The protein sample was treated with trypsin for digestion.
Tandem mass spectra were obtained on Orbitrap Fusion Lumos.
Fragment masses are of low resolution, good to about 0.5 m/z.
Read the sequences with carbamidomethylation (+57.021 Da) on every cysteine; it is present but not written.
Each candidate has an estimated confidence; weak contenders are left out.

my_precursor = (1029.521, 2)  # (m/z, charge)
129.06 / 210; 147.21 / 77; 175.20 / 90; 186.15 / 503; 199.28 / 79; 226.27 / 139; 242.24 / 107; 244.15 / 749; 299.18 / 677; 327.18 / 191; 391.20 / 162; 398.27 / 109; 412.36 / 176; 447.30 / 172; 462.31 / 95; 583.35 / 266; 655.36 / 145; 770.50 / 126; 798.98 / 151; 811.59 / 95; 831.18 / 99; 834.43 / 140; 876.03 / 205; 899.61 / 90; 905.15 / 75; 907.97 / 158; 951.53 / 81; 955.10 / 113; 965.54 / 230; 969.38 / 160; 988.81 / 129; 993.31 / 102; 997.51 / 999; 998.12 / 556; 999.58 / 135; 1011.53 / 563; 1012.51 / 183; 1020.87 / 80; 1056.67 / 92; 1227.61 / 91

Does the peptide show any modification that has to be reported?
Yes. To report: oxidation on M16.

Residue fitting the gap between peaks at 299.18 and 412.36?
The peaks are 113.18 apart, matching leucine or isoleucine (L/I) with residue mass 113.08.

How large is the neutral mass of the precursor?
By the relation M = (m/z − 1.00728) × 2, M is 2057.027 Da.

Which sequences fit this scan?
1. GQLIKDDEGRDQLQAM(+15.99)PK, probability 99%

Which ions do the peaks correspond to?
y2 = 244.15; b3 = 299.18; b2 = 186.15; y1-H2O = 129.06; b4 = 412.36; y3 = 391.20; b16++ = 907.97; b14++ = 798.98; b6 = 655.36; b15++ = 834.43; b7 = 770.50; y4 = 462.31; b11 = 1227.61; y1 = 147.21